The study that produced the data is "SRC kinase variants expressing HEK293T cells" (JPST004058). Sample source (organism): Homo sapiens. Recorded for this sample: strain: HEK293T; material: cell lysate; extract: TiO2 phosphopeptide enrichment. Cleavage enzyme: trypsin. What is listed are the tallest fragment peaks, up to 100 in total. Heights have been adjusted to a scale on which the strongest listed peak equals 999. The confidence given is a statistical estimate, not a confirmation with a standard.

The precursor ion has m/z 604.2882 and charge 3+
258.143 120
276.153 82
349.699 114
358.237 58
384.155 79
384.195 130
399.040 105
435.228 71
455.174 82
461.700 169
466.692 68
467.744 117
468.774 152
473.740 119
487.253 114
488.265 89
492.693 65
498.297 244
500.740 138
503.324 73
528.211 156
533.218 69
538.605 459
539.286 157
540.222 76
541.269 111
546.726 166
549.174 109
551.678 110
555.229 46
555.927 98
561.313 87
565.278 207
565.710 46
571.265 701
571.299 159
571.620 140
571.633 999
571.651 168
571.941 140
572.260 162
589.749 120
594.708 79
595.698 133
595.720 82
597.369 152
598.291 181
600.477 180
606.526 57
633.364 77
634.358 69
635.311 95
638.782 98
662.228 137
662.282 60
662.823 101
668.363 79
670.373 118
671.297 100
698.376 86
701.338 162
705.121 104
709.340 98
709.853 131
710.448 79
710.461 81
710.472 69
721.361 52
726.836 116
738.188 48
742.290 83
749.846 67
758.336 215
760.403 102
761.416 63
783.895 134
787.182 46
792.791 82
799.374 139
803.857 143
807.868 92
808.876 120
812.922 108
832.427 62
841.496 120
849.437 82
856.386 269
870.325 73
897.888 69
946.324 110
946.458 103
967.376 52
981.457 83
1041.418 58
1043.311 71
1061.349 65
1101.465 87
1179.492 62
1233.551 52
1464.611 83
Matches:
- VPVHQHS(+79.97)PSEPFLEK - 99%
PTMs: phosphorylation on S7; Observed mass: 1809.843 Da; Order not shown by the fragments: H4-Q5, S9-E10, P11-L13, E14-K15
Annotated peaks: 276.15 is y2 +EK, 633.36 is y5 +PFL, 849.44 is y7 +SE, 473.74 is y8++ +P, 758.34 is y12++, 807.87 is y13++ +V, 856.39 is y14++ +P, 571.27 is y14+++, 561.31 is b5, 698.38 is b6 +H, 589.75 is b10++, 258.14 is y2-H2O, 709.34 is y12-H3PO4++, 384.20 is b7-H3PO4++, 662.82 is b12-H3PO4++, 783.90 is b14-H3PO4++, 670.37 is a6, 571.63 is parent-H3PO4+++, 598.29 is parent-H2O+++, 487.25 is int(EPFL)